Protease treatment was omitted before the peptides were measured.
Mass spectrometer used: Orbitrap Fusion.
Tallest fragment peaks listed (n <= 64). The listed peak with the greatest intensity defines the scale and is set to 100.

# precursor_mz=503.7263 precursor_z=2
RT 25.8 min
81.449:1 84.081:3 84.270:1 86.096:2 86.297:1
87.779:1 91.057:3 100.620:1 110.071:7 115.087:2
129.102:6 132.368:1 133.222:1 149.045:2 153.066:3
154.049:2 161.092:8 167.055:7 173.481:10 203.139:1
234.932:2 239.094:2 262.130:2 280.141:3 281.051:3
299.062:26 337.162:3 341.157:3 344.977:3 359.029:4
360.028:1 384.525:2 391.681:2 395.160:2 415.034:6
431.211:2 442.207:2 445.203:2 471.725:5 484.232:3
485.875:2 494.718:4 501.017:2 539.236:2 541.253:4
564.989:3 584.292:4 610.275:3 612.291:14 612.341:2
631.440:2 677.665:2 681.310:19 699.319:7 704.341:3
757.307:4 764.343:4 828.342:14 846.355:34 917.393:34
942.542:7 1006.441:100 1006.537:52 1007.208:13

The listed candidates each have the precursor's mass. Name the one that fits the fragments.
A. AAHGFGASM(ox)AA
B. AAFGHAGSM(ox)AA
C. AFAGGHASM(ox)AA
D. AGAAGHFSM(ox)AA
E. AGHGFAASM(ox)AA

The answer is AAHGFGASM(ox)AA, option A. Number of matched b and y ions: 10 for A, 7 for B, 7 for C, 6 for D and 7 for E.

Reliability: 99%
Fragment assignments:
imm. H: 110.071
a2: 115.087
y2: 161.092
b3-H2O: 262.130
b3: 280.141
b4: 337.162
b8-H2O++: 341.157
y4: 395.160
precursor-CH4SO++: 471.725
b5: 484.232
precursor-H2O++: 494.718
b6: 541.253
a7: 584.292
b7: 612.291
b8-H2O: 681.310
b8: 699.319
b9-H2O: 828.342
b9: 846.355
b10: 917.393
precursor: 1006.441